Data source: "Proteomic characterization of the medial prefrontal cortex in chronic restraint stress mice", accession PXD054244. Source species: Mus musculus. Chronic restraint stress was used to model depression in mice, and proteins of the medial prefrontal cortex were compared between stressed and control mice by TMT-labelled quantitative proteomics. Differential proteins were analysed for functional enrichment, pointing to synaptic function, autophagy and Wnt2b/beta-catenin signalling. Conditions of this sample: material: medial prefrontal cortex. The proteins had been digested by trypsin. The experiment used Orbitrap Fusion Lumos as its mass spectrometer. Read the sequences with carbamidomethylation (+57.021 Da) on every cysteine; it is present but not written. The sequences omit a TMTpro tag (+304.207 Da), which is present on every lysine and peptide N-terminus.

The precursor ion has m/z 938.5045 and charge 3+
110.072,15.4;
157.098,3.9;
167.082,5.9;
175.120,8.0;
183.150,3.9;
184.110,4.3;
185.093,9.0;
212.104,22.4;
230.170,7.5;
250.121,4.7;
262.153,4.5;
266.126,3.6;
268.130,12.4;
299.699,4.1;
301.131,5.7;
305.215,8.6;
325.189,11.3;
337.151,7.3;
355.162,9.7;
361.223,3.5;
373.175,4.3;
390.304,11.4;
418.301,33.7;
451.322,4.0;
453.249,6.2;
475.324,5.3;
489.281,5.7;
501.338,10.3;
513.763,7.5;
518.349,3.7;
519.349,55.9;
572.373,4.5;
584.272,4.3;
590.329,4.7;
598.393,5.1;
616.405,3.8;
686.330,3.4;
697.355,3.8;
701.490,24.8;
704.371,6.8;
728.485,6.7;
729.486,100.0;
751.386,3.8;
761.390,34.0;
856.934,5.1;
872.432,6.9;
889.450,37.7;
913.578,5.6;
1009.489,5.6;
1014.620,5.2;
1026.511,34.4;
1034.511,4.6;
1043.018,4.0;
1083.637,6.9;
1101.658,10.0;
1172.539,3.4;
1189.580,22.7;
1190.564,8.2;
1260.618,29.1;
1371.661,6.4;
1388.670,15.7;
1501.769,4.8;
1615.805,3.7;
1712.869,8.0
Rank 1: LTPIPSTSPNLQAYHQGNTQVSR, 0.99
PTMs: only the fixed ones; Precursor mass error: +4.4 ppm; Explained intensity: 88%; Bonds covered: 21 of 22; Protein match: Exopolyphosphatase PRUNE1 (Prune1, Q8BIW1); Taxon: Mus musculus; Measured neutral mass: 2812.492 Da; Residues whose order the peaks leave open: P5-S6
Annotated peaks:
729.49,b4
519.35,b2
889.45,y8
1026.51,y9
761.39,y7
418.30,b1
1260.62,y11
701.49,a4
1189.58,y10
212.10,internal PN
1388.67,y12
110.07,H immonium
390.30,a1
325.19,internal PNL
501.34,b2-H2O
1101.66,b8
185.09,internal PS
305.22,whole tag
175.12,y1
1712.87,y15
513.76,y9^2
872.43,y8-NH3
1083.64,b8-H2O
704.37,y6
1371.66,y12-NH3
453.25,internal PNLQ
167.08,internal PS-H2O
301.13,internal YH
489.28,y4
1009.49,y9-NH3
913.58,b6
1014.62,b7
598.39,b3-H2O
856.93,y15^2
1501.77,y13
590.33,y5
1034.51,y19-NH3^2
262.15,y2
184.11,internal PN-CO
584.27,internal PSTSPN
373.18,internal PSTS
1043.02,y19^2
157.10,internal PS-CO
751.39,y13^2
616.41,b3
1615.81,y14
266.13,internal HQ
361.22,y3
1172.54,y10-NH3
686.33,y12-NH3^2